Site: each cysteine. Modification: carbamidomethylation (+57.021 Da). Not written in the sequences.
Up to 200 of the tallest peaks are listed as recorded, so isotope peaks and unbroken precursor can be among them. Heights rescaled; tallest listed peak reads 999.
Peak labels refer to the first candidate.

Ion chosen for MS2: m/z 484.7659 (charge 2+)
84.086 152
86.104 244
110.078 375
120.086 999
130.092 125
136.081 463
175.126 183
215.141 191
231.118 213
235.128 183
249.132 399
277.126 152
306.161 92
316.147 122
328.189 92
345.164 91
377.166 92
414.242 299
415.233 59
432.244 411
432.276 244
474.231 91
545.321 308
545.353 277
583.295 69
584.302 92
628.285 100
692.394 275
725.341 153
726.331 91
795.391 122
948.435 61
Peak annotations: y1 +R = 175.126, y4 +SGL = 432.244, y5 +I = 545.353, y6 +F = 692.394, b2 +EF = 277.126, y3-NH3 = 328.189, y4-H2O = 414.242, y4-NH3 = 415.233, a2 = 249.132, immonium F = 120.086
Proposed peptide: EFFISGLR 0.50; else EFFISGIR 0.50
The sequence fits with Ile and with Leu.
Observed mass: 967.517 Da

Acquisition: Experimental condition: organism: Helicobacter pylori. Digestion protease: trypsin.